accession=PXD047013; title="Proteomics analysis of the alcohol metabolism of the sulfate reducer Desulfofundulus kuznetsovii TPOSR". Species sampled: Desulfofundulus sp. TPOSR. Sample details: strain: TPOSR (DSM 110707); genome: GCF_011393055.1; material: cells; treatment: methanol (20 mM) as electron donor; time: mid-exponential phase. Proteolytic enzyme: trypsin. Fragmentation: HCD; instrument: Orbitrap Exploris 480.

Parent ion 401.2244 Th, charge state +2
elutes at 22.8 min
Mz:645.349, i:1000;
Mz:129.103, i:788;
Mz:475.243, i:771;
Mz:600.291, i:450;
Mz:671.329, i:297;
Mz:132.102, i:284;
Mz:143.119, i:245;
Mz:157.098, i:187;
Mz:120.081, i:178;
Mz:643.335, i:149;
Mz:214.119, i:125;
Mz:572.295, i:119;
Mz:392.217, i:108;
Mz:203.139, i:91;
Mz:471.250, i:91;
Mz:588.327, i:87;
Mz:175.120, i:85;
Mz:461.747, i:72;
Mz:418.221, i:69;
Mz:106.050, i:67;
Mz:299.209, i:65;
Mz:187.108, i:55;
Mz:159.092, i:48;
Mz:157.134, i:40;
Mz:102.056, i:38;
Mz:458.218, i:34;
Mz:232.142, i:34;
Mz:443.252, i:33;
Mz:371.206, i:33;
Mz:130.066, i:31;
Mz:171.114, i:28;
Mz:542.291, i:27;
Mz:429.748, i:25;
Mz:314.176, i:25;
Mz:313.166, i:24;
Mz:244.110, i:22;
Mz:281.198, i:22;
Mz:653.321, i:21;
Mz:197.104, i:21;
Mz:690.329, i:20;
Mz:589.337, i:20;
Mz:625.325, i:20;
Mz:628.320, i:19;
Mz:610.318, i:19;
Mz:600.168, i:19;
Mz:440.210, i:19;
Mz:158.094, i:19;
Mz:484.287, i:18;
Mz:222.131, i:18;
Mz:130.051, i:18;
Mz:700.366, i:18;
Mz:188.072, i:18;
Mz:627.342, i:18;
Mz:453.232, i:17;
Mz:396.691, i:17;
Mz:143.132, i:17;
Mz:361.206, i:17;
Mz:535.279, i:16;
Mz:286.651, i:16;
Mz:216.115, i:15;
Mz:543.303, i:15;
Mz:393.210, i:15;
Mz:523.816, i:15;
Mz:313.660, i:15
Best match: GVGIGWGR, 0.99
Modifications: none; Molecular formula: C36H56N12O9; Monoisotopic mass: 800.4293 Da; Share of listed intensity explained: 58%; Cleavages seen: 6 of 7; Protein match: Iron only hydrogenase large subunit, C-terminal domain (SAMN02745219_01256, A0A1M6EN10); Precursor neutral mass: 800.434 Da; Order not shown by the fragments: G1-V2
Peak assignments:
- 645.349: y6
- 129.103: a2
- 475.243: y4
- 143.119: int(GI-CO)
- 157.098: b2
- 214.119: b3
- 392.217: precursor-H2O++
- 588.327: y5
- 175.120: y1
- 418.221: y3
- 159.092: imm(W)
- 458.218: y4-NH3
- 232.142: y2
- 171.114: int(GI)
- 244.110: int(GW)
- 628.320: y6-NH3
- 158.094: y1-NH3
- 216.115: int(GW-CO)